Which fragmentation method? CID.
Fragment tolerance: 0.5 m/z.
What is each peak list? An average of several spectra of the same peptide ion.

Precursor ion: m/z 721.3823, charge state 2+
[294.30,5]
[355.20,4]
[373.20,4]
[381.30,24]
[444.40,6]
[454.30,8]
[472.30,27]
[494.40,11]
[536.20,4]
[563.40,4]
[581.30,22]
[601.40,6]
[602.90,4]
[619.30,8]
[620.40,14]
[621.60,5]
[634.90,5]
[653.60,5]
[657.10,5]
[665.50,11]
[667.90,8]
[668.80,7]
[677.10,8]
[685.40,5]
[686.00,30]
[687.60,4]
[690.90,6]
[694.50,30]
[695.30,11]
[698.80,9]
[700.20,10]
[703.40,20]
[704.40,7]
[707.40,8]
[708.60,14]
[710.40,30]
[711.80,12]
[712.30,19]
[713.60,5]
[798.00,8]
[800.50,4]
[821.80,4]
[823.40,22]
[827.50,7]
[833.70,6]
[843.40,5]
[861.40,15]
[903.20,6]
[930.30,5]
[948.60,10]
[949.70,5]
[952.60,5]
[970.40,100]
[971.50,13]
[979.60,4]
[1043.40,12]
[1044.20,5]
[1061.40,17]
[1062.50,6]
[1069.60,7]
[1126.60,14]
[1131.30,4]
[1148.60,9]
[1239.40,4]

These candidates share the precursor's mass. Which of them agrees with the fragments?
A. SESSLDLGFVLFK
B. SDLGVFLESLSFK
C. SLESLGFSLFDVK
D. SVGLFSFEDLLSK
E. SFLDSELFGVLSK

B, peptide SDLGVFLESLSFK. Match counts for b and y ions: 6 for A, 20 for B, 3 for C, 1 for D and 1 for E.

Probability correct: 99%
Ion assignments:
970.40	y8+
710.40	y6+
472.30	b5+
381.30	y3+
581.30	y5+
823.40	y7+
712.30	precursor-H2O++
1061.40	b10+
861.40	b8+
1126.60	y10+
620.40	y11++
971.50	y8+ iso1
1043.40	b10-H2O+
494.40	y4+
948.60	b9+
1148.60	b11+
619.30	b6+
454.30	b5-H2O+
1069.60	y9+
601.40	b6-H2O+
1062.50	b10+ iso1
949.70	b9+ iso1
952.60	y8-H2O+
843.40	b8-H2O+
294.30	y2+
373.20	b4+
355.20	b4-H2O+
563.40	y5-H2O+